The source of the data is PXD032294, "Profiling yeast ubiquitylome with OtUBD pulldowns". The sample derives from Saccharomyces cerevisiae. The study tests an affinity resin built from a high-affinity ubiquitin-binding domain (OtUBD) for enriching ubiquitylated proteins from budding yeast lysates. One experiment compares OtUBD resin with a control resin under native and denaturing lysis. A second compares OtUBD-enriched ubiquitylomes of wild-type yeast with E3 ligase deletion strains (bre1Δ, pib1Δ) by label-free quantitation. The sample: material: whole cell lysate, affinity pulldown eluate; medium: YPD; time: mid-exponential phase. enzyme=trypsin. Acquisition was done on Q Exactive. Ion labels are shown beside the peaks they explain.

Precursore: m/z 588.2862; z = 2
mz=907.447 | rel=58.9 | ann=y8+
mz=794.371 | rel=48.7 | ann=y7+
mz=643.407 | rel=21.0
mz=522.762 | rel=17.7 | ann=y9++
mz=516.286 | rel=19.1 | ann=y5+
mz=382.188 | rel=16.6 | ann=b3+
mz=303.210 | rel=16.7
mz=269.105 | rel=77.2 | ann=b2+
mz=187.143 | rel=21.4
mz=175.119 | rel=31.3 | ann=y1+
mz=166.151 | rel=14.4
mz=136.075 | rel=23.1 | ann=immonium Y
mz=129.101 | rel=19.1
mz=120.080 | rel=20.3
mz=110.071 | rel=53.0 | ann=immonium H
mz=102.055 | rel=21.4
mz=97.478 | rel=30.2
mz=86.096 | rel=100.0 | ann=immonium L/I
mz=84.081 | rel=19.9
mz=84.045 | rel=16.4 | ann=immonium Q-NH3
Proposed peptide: MHIYDVGGQR - 0.99
Modifications: none | Calculated mass: 1174.5553 Da | Explained intensity: 71% | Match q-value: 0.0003 | Organism: Saccharomyces cerevisiae | Neutral mass: 1174.558 Da | Order not shown by the fragments: Y4-D5, V6-Q9